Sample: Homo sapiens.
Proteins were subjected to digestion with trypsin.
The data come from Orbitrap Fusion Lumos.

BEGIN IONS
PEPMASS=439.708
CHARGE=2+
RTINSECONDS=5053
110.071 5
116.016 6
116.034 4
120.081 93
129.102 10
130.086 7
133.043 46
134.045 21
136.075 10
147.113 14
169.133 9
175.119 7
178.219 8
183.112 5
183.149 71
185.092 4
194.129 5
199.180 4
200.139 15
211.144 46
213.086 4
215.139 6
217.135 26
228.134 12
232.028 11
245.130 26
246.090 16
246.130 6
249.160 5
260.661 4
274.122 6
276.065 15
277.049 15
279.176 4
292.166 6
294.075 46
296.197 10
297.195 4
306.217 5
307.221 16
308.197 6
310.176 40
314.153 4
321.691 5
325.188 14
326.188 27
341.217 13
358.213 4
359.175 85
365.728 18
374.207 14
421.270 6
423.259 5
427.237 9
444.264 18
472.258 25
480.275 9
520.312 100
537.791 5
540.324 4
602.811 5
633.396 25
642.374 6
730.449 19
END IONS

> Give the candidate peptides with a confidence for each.
  IMNLIC[+57.0215]D, strong

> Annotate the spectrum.
m/z 359.175: b3
m/z 294.075: y2
m/z 133.043: imm(C(cam))
m/z 217.135: a2
m/z 245.130: b2
m/z 472.258: b4
m/z 134.045: y1
m/z 444.264: a4
m/z 276.065: y2-H2O
m/z 341.217: int(NLI)
m/z 116.034: y1-H2O